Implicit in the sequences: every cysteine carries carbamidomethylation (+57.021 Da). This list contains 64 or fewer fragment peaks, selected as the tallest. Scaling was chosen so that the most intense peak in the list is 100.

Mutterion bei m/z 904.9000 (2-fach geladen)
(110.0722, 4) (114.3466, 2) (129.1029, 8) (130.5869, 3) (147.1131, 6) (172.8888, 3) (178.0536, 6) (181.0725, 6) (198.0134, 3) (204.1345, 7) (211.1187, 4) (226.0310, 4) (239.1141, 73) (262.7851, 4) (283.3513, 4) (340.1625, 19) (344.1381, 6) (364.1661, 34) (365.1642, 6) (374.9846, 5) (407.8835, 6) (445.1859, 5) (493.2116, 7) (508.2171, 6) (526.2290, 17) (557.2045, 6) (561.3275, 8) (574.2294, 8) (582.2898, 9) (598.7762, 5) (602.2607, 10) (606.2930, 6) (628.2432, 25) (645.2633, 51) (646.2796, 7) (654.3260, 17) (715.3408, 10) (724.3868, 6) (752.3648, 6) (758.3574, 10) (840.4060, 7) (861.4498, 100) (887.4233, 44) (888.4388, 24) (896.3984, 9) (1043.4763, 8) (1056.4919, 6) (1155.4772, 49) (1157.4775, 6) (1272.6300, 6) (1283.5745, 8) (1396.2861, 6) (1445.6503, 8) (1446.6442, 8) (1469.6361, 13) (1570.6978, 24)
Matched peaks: 147.1131 y1 +K; 204.1345 y2 +G; 364.1661 y3 +C; 493.2116 y4 +E; 606.2930 y5 +L; 1155.4772 y9; 1283.5745 y10 +K; 1469.6361 y12 +GE; 1570.6978 y13 +T; 239.1141 b2 +TH; 340.1625 b3 +T; 526.2290 b5 +GE; 654.3260 b6 +K; 1043.4763 b9 +PYE; 602.2607 b10++ +C; 1445.6503 b12 +LE; 129.1029 y1-H2O; 508.2171 b5-H2O; 211.1187 a2; 896.3984 precursor-NH3++; 110.0722 imm. H; 1446.6442 b12 13C
Candidate peptides:
1. THTGEKPYECLECGK: 80%
2. THTGEKPYECIECGK: 15%
The I/L forms fit the peaks equally well.
Neutral mass: 1807.785 Da

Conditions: Taxonomy: Homo sapiens. Sample conditions: strain: HEK293T; material: cells; method: Q Exactive, data-dependent MS/MS. Digestion protease: trypsin. Fragmentation method: HCD.